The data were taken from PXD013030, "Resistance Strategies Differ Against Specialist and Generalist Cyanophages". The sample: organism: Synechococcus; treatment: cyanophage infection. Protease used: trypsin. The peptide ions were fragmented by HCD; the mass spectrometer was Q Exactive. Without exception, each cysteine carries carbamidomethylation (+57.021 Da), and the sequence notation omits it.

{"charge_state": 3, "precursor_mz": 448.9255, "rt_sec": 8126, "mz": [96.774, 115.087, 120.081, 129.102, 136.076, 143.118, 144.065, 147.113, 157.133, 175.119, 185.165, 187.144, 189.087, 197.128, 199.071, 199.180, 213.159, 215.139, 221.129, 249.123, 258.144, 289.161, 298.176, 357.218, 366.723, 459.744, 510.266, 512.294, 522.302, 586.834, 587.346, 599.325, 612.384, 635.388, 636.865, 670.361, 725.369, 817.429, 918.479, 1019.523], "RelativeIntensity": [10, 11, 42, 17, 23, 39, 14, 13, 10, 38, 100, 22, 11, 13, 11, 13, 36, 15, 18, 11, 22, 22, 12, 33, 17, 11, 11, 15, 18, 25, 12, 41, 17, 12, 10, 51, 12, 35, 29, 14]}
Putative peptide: VIITTFASSIHR (prob. 0.99)
Modified residues: none; Calculated mass: 1343.7561 Da; Error: -1.1 ppm; Share of listed intensity explained: 57%; Bonds covered: 8 of 11; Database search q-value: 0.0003; Order taken from the database: V1-I2, S9-H11
Ions assigned:
imm(F) 120.081
y1+ 175.119
a2+ 185.165
IT-CO internal 187.144
IT-H2O internal 197.128
b2+ 213.159
IT internal 215.139
TF-CO internal 221.129
TF internal 249.123
y8++ 459.744
y9++ 510.266
y4+ 512.294
y5+ 599.325
y6+ 670.361
y7+ 817.429
y8+ 918.479
y9+ 1019.523